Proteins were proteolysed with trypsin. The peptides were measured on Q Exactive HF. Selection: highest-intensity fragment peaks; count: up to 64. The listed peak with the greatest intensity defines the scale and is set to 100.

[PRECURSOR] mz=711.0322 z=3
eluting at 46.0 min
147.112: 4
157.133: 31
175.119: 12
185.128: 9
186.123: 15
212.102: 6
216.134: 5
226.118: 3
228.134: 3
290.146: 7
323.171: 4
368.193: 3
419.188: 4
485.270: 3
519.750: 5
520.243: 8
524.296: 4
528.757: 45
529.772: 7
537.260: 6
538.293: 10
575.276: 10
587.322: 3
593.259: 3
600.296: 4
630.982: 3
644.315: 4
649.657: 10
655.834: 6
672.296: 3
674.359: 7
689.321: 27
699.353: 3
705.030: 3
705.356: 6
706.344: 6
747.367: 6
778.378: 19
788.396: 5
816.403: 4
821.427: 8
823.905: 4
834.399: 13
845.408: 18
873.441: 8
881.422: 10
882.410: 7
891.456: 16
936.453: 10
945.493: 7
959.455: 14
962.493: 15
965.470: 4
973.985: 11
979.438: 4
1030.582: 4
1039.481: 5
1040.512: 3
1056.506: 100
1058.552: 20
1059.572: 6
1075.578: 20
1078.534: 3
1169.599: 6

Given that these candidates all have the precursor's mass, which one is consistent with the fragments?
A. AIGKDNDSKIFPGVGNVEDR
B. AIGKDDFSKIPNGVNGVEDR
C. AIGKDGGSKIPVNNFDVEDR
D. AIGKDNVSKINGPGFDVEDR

Option: B; peptide: AIGKDDFSKIPNGVNGVEDR.

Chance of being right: 0.99
Assignments: 1056.506 [y10] | 528.757 [y10++] | 157.133 [a2] | 689.321 [y6] | 1075.578 [b10] | 1058.552 [b10-NH3] | 845.408 [y8] | 186.123 [GK internal] | 962.493 [b9] | 959.455 [y9] | 834.399 [b8] | 175.119 [y1] | 973.985 [y18++] | 881.422 [y16++] | 575.276 [y5] | 538.293 [b10++] | 649.657 [y18+++] | 185.128 [b2] | 520.243 [y10-NH3++] | 290.146 [y2] | 1169.599 [y11] | 747.367 [b7] | 212.102 [PN internal] | 705.356 [precursor-NH3+++] | 1039.481 [y10-NH3] | 519.750 [y10-H2O++] | 216.134 [SK internal] | 788.396 [y7] | 419.188 [y3] | 600.296 [b6] | 965.470 [y18-NH3++] | 823.905 [y15++] | 368.193 [PNGV internal] | 485.270 [b5] | 672.296 [y6-NH3] | 705.030 [precursor-H2O+++]
Another precursor seems to contribute: LTGRLETSSIHDFSAGVANR (3+), giving 587.322 [y6] | 674.359 [y7] | 821.427 [y8] | 936.453 [y9] | 945.493 [b9]